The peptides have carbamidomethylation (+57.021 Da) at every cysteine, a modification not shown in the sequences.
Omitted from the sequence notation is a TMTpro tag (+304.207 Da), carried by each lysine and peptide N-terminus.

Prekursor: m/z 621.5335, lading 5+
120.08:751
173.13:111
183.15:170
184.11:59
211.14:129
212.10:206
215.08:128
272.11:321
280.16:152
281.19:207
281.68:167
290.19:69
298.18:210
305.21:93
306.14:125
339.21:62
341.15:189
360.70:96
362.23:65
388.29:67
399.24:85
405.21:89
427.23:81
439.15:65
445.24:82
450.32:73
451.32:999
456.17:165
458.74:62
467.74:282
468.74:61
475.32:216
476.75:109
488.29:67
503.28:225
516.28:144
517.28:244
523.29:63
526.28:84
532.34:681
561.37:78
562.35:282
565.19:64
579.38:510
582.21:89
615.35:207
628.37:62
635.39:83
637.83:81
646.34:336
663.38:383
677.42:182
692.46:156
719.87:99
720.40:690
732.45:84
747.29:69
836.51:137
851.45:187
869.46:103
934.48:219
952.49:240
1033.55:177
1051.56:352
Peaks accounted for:
mz,ion
451.32,y1
579.38,y2
290.19,y2^2
692.46,y3
836.51,y5
646.34,y9^2
719.87,y10^2
362.23,b1
475.32,b2
532.34,b3
663.38,b4
720.40,b5
851.45,b6
952.49,b7
1051.56,b8
561.37,y2-H2O
562.35,y2-NH3
281.68,y2-NH3^2
637.83,y9-NH3^2
869.46,y13-H2O^2
934.48,b7-H2O
1033.55,b8-H2O
635.39,a4
183.15,internal PI-CO
184.11,internal PN-CO
211.14,internal PI
212.10,internal PN
280.16,internal TVP-H2O
298.18,internal TVP
306.14,internal SFA
341.15,internal PNE
405.21,internal SFAV
445.24,internal PISF
456.17,internal PNED
516.28,internal PISFA
615.35,internal PISFAV
120.08,F immonium
305.21,tag ion
Suggested sequence: GIGMGMTVPISFAVFPNEDGSLQK
P(correct): 0.99
Lower-ranked matches: -
Modified residues: only the fixed ones; Chemical formula: C127[13C]14H225N29[15N]4O40S2; Calculated mass: 3102.6379 Da; Error: -2.2 ppm; Matched intensity: 75%; Backbone bonds with an ion: 14 of 23; Taxon: Homo sapiens; Precursor neutral mass: 3102.631 Da

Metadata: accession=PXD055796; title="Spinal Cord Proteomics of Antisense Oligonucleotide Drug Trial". Taxon: Homo sapiens. Recorded for this sample: run type: fraction series; material: spinal cord tissue; extract: high-pH reversed-phase peptide fraction; fraction: 28. Protease for the digest: trypsin. Instrument: Orbitrap Astral (fragmentation by HCD).